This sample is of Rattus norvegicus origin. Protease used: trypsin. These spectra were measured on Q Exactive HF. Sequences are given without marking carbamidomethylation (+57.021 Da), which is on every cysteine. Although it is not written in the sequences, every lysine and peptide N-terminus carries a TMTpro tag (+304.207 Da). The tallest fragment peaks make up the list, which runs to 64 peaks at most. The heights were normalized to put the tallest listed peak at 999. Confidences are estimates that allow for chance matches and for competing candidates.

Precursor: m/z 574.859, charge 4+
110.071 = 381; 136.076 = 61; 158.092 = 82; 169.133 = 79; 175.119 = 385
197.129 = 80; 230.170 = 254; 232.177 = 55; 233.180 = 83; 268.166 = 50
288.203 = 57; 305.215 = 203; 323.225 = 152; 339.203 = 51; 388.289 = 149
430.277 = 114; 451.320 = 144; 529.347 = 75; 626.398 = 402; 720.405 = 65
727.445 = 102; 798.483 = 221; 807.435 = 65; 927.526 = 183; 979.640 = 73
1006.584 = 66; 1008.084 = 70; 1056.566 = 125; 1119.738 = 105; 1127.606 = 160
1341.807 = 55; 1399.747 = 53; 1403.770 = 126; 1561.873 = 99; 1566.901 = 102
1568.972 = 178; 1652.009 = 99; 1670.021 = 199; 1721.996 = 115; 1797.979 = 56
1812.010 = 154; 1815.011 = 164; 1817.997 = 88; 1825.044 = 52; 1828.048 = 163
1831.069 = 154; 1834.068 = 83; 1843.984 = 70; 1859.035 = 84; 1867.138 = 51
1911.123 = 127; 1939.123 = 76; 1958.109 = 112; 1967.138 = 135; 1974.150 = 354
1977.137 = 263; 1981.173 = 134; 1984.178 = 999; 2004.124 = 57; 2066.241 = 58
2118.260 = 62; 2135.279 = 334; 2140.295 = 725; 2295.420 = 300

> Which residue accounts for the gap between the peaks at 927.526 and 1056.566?
A residue mass of 129.043, that of glutamate (E), matches the observed gap of 129.040.

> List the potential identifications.
  KKAEEATPVAALR (very strong)

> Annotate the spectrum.
- 175.119: y1
- 288.203: y2
- 430.277: y4
- 529.347: y5
- 626.398: y6
- 727.445: y7
- 798.483: y8
- 927.526: y9
- 1056.566: y10
- 1127.606: y11
- 1867.138: b9
- 158.092: y1-NH3
- 305.215: tag ion

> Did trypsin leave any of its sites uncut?
The number of missed sites is 2: after K1 and K2.

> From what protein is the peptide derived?
Erythrocyte membrane protein band 4.1-like 3 (Epb41l3, A6KF70), residues 507 to 519; the same sequence is also encoded elsewhere (other genes: 1).